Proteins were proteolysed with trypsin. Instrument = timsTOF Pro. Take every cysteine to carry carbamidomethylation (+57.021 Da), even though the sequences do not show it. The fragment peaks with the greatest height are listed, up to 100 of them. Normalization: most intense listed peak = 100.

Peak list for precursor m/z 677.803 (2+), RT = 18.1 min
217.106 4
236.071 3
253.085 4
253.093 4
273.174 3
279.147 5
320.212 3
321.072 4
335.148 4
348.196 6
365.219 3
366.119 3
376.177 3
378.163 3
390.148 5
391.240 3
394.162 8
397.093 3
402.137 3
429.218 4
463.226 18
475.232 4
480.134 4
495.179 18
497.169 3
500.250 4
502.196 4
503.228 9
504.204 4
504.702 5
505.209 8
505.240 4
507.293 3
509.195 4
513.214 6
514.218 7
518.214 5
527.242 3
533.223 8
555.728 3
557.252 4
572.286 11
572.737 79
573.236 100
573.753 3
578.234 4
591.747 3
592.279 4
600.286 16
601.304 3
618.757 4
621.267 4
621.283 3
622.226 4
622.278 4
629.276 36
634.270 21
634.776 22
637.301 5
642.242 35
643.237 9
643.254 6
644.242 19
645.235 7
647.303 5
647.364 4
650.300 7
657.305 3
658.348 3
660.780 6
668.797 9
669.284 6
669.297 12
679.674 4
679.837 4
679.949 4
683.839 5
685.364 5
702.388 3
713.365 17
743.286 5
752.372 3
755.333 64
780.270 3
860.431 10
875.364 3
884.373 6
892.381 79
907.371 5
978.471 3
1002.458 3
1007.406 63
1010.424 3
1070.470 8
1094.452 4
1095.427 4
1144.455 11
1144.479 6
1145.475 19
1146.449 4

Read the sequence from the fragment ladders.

Precursor m/z = 677.803, charge = 2+, neutral mass = 1353.591 Da.

y ladder from the C-terminus, baseline water + proton = 19.018:
y2 335.148: +316.130 = a gap that may be C(+57.02) + R (this step gives no order)
y3 495.179: +160.031 = C(+57.02)
y4 642.242: +147.063 = F
y5 755.333: +113.091 = L/I
y6 892.381: +137.048 = H
y7 1007.406: +115.025 = D
y8 1144.479: +137.073 = H
Interval from the last y ion to the full peptide (MH+): 210.12 = a gap that may be L/I + P (this step gives no order)

b series (read from the N-terminus; start 1.007, a proton):
b 348.196: +347.189 = a gap that this step does not resolve
b 463.226: +115.030 = D
b 600.286: +137.060 = H
b 713.365: +113.079 = L/I
b 860.431: +147.066 = F
Beyond the last b ion, up to the whole peptide (MH+, less water): 476.16 = a gap that this step does not resolve

These singly charged ions give only part of the sequence: <gap 210.12>HDHLFC<gap 316.130>. L = Leu or Ile.

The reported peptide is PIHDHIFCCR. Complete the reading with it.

210.12 = PI (calculated 210.137)
316.130 = C[Carbamidomethyl]R (calculated 316.132)
Its calculated mass is 1353.607 Da, and the precursor gives 1353.591.

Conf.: high
Identified fragments: int(HD) 253.09, a3 320.21, y2 335.15, b3 348.20, y5^2 378.16, int(HDH) 390.15, b4 463.23, y3 495.18, int(IHDH) 503.23, y7^2 504.20, y7^2 isotope 504.70, a5 572.29, y8^2 572.74, y8^2 isotope 573.24, b5 600.29, y9^2 629.28, y4 642.24, precursor-18^2 668.80, precursor-17^2 669.30, b6 713.37, y5 755.33, b7 860.43, y6-17 875.36, y6 892.38, b8-18 1002.46, y7 1007.41, y8 1144.48